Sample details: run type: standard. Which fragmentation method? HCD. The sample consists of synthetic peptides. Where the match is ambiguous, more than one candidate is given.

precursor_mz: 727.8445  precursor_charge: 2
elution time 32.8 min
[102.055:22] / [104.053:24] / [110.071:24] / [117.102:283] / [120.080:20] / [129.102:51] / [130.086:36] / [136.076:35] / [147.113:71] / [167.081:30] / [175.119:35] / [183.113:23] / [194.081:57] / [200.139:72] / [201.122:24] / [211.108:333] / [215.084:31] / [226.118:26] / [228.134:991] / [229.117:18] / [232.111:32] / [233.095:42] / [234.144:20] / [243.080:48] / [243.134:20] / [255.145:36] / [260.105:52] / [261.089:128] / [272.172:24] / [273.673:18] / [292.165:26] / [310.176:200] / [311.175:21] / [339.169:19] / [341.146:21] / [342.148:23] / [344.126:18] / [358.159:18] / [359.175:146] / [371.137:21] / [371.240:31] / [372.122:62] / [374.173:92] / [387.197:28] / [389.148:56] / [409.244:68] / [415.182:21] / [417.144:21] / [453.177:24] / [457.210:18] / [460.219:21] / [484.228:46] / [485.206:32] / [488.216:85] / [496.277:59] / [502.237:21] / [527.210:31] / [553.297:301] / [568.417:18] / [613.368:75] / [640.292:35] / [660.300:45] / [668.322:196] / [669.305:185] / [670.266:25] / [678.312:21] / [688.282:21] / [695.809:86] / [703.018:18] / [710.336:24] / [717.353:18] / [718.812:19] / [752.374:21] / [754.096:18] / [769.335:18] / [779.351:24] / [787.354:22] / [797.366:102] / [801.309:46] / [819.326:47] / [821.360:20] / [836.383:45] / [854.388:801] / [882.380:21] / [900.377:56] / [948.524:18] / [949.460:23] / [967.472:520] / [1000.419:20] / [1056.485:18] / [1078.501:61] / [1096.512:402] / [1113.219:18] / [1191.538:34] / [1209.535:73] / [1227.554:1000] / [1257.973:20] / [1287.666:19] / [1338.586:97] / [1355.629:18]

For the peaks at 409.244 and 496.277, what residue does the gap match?
The residue mass of serine (S) is 87.032, which matches the gap of 87.033.

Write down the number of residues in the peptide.
13 residues.

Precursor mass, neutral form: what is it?
The expression (m/z − 1.00728) × 2 evaluates to 1453.674 Da.

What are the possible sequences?
VQMELGEDGSVYK
Confidence: 99%

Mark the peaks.
immonium E at 102.06; immonium M at 104.05; y1-18 at 129.10; y1-17 at 130.09; immonium Y at 136.08; y1 at 147.11; a2 at 200.14; b2-17 at 211.11; b2 at 228.13; internal QM-28 at 232.11; internal ME-28 at 233.10; internal ME-18 at 243.08; internal EL at 243.13; internal QM at 260.11; internal ME at 261.09; y2-18 at 292.17; y2 at 310.18; b3-17 at 342.15; b3 at 359.18; internal QME-18 at 371.14; internal MEL at 374.17; internal QME at 389.15; y3 at 409.24; internal LGED at 415.18; a4 at 460.22; b4 at 488.22; y4 at 496.28; y5 at 553.30; y6 at 668.32; y12-18^2 at 669.31; y12^2 at 678.31; y7-18 at 779.35; y7 at 797.37; y8-18 at 836.38; y8 at 854.39; y9-18 at 949.46; y9 at 967.47; y10-18 at 1078.50; y10 at 1096.51; y11-18 at 1209.54; y11 at 1227.55; y12-17 at 1338.59

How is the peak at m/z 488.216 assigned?
m/z 488.216 is labelled b4, which refers to the first 4 residues (VQME), charge 1+.

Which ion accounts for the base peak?
For m/z 1227.554, the assignment is y11: the last 11 residues (MELGEDGSVYK), charge 1+.